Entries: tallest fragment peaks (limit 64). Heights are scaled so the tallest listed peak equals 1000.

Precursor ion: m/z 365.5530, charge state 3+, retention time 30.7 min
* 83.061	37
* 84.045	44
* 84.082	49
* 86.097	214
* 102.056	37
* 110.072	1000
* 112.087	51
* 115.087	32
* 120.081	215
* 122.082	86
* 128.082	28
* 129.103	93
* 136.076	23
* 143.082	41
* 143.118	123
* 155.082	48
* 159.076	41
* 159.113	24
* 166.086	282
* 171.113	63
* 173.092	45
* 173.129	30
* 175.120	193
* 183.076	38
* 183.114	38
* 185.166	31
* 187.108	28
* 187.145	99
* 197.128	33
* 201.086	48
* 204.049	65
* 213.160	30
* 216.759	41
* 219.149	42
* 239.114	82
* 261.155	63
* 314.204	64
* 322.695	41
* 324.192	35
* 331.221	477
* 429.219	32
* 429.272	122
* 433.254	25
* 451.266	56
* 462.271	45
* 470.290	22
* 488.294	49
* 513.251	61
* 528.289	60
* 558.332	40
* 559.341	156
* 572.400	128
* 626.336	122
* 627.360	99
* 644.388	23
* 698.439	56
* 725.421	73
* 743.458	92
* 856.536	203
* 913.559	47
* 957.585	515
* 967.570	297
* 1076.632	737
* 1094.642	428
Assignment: HTLVVVDRR (prob. 99%)
Modified residues: none; Theoretical neutral mass: 1093.6356 Da; Matched intensity: 49%; Bonds covered: 6 of 8; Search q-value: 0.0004; Precursor neutral mass: 1093.637 Da; Stretches of unproven order: V5-D7
Ion assignments:
* 83.061	37 none
* 84.045	44 none
* 84.082	49 none
* 86.097	214 imm L/I
* 102.056	37 none
* 110.072	1000 imm H
* 112.087	51 imm R-NH3
* 115.087	32 none
* 120.081	215 none
* 122.082	86 none
* 128.082	28 none
* 129.103	93 none
* 136.076	23 none
* 143.082	41 none
* 143.118	123 none
* 155.082	48 none
* 159.076	41 none
* 159.113	24 none
* 166.086	282 none
* 171.113	63 none
* 173.092	45 none
* 173.129	30 none
* 175.120	193 y1
* 183.076	38 none
* 183.114	38 none
* 185.166	31 int(LV-CO)
* 187.108	28 none
* 187.145	99 none
* 197.128	33 none
* 201.086	48 none
* 204.049	65 none
* 213.160	30 int(LV)
* 216.759	41 none
* 219.149	42 none
* 239.114	82 b2
* 261.155	63 none
* 314.204	64 none
* 322.695	41 y5^2+
* 324.192	35 none
* 331.221	477 y2
* 429.219	32 y3-NH3
* 429.272	122 none
* 433.254	25 b4-H2O
* 451.266	56 b4
* 462.271	45 none
* 470.290	22 y8-H2O^2+
* 488.294	49 none
* 513.251	61 none
* 528.289	60 y4-NH3
* 558.332	40 none
* 559.341	156 none
* 572.400	128 none
* 626.336	122 none
* 627.360	99 y5-NH3
* 644.388	23 y5
* 698.439	56 none
* 725.421	73 none
* 743.458	92 y6
* 856.536	203 y7
* 913.559	47 none
* 957.585	515 y8
* 967.570	297 none
* 1076.632	737 none
* 1094.642	428 precursor

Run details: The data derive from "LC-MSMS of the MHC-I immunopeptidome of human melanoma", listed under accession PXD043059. Species sampled: Homo sapiens. Conditions of this sample: extract: MHC class I immunoprecipitated peptides. The peptides went into the measurement without being digested by a protease. Data acquired on orbitrap.